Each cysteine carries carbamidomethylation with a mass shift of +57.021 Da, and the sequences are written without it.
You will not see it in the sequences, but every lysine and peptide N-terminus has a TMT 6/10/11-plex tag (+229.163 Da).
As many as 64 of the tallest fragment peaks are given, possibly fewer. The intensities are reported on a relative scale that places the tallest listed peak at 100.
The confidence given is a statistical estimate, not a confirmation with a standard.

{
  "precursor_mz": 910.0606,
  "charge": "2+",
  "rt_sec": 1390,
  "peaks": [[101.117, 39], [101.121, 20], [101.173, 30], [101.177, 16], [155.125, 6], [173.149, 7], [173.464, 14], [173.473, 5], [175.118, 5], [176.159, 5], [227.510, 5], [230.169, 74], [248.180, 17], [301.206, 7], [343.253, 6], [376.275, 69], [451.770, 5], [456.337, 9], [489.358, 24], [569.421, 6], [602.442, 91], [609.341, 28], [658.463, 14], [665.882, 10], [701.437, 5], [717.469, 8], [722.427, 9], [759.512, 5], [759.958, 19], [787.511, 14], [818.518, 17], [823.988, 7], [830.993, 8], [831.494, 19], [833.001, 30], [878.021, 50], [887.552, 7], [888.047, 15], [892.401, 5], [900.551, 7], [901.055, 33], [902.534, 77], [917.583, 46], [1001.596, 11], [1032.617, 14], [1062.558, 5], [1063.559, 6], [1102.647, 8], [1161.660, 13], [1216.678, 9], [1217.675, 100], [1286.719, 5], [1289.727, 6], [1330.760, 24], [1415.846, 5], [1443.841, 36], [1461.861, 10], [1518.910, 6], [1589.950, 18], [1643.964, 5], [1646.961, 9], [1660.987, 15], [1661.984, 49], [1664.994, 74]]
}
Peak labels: 376.275 y(1), 489.358 y(2), 602.442 y(3), 717.469 y(4), 818.518 y(5), 917.583 y(6), 1032.617 y(7), 1161.660 y(8), 1518.910 y(9), 759.958 y(9)++, 301.206 b(1), 658.463 b(2), 787.511 b(3), 902.534 b(4), 1001.596 b(5), 1102.647 b(6), 1217.675 b(7), 609.341 b(7)++, 1330.760 b(8), 665.882 b(8)++, 1443.841 b(9), 722.427 b(9)++, 900.551 y(6)-NH3, 759.512 a(3), 1415.846 a(9), 901.055 precursor-H2O++, 230.169 whole tag
First choice: AKEDVTDLLK [99%]
Mods: only the fixed ones
Formula: C73[13C]12H146N15[15N]3O24
Calculated mass: 1818.1071 Da
Explained intensity: 58%
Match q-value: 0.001
Organism: Chaetomium thermophilum
Measured neutral mass: 1818.107 Da
Order taken from the database: none

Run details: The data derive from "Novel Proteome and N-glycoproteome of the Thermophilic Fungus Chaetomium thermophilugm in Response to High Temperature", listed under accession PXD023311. The sample is from Thermochaetoides thermophila. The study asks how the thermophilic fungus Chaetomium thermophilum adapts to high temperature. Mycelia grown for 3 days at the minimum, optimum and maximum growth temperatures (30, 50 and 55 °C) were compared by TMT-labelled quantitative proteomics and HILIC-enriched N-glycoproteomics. Sample conditions: strain: CGMCC 3.17990; material: mycelium; medium: CCM medium; time: 3 days growth; temperature: 30, 50 and 55 °C mixed in one TMT set; fraction: 1. Proteins were cut into peptides with trypsin. Peptides were fragmented with HCD and the spectra were recorded on Q Exactive Plus.